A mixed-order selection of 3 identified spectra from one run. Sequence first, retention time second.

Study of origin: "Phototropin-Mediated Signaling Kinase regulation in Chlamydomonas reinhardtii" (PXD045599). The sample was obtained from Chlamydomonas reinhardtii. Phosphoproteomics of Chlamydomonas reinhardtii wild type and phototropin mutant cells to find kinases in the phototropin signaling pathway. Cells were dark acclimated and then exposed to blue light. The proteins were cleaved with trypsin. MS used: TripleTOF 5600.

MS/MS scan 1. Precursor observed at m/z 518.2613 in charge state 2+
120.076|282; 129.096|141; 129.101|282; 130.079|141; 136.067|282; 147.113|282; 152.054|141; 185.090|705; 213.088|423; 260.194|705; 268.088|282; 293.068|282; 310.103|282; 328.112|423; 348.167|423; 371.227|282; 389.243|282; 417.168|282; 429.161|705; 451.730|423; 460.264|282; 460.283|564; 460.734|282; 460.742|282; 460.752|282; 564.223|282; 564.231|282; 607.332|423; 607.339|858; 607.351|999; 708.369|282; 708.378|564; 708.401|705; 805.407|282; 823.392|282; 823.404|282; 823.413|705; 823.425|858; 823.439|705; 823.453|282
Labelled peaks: {"129.101": "y1-H2O", "147.113": "y1", "185.090": "a2", "213.088": "b2", "260.194": "y2", "310.103": "b3-H2O", "328.112": "b3", "371.227": "y3-H2O", "389.243": "y3", "429.161": "b4", "451.730": "y8-H2O^2+", "460.283": "y4", "460.742": "y8^2+", "607.339": "y5", "708.401": "y6", "805.407": "y7-H2O", "823.425": "y7"}
Candidate peptides:
1. DPDTFAELK (prob. 99%)
RT: 59.4 min

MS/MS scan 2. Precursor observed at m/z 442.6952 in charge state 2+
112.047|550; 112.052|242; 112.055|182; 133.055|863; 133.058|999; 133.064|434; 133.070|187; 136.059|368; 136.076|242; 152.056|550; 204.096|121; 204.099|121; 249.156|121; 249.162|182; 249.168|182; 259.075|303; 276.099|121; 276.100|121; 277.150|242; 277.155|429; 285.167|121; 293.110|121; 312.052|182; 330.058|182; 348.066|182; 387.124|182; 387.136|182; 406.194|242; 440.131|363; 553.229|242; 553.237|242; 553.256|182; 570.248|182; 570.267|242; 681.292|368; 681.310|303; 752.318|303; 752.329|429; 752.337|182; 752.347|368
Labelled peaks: {"136.076": "imm Y", "204.099": "y2", "249.162": "a2", "277.155": "b2", "406.194": "b3", "553.229": "b4", "681.292": "b5", "752.329": "b6"}
Candidate peptides:
1. LYEM[Oxidation]QAN (prob. 98%)
RT: 37.0 min

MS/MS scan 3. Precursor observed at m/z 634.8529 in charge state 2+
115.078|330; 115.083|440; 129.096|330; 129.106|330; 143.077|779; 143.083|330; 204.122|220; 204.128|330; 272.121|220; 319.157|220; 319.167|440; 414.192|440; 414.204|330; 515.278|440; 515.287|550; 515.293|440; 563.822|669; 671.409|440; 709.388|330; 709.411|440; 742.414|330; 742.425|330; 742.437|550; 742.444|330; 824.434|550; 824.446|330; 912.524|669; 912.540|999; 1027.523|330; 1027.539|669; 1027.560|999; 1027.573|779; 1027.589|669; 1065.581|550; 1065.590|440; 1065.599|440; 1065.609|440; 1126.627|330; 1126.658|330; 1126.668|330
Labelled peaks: {"143.083": "b1", "319.157": "y3", "414.204": "b4", "515.278": "y5", "563.822": "y11^2+", "742.425": "y7", "912.524": "y9", "1027.560": "y10", "1065.581": "b10", "1126.627": "y11"}
Candidate peptides:
1. [Carbamyl]-VVDGLARPVDGK (prob. 90%)
RT: 64.1 min